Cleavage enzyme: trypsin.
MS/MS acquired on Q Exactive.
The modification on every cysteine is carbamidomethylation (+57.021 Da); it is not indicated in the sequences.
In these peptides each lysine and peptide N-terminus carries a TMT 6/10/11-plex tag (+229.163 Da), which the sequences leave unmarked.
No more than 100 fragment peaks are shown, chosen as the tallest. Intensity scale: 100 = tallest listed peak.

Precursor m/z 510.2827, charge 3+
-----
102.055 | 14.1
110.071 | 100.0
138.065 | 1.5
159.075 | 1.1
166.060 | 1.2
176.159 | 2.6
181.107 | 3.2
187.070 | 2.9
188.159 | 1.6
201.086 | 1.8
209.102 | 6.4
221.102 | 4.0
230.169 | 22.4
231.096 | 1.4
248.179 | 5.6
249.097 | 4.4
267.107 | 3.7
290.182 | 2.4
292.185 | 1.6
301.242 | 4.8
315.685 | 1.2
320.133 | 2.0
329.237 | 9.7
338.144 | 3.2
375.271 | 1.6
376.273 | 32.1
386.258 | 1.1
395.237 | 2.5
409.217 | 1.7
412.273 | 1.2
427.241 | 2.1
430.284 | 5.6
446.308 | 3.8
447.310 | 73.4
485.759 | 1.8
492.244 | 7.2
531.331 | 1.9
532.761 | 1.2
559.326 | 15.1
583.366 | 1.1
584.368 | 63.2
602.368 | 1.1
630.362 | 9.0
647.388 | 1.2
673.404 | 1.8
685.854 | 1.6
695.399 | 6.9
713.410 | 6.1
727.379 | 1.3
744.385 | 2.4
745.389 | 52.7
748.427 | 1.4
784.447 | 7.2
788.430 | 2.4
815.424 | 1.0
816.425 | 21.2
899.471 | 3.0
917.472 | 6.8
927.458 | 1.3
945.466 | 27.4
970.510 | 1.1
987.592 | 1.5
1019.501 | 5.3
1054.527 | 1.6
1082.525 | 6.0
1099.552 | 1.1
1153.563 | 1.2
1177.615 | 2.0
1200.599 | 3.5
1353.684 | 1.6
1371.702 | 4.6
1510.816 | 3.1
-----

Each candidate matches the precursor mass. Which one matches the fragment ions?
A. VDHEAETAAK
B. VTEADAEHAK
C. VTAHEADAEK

Option: B; peptide: VTEADAEHAK.

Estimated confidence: confident
Fragment matches:
102.055 → imm E
110.071 → imm H
159.075 → internal AD-CO
181.107 → internal HA-CO
187.070 → internal AD
201.086 → internal EA
209.102 → internal HA
230.169 → whole tag
231.096 → internal TE
249.097 → internal EH-H2O
267.107 → internal EH
301.242 → a1
320.133 → internal AEH-H2O
329.237 → b1
338.144 → internal AEH
376.273 → y1
412.273 → b2-H2O
430.284 → b2
447.310 → y2
485.759 → y7++
531.331 → a3
532.761 → b8-H2O++
559.326 → b3
584.368 → y3
602.368 → a4
630.362 → b4
695.399 → y4-H2O
713.410 → y4
727.379 → b5-H2O
745.389 → b5
784.447 → y5
788.430 → a6
816.425 → b6
899.471 → y6
917.472 → a7
927.458 → b7-H2O
945.466 → b7
970.510 → y7
1054.527 → a8
1082.525 → b8
1099.552 → y8
1153.563 → b9
1200.599 → y9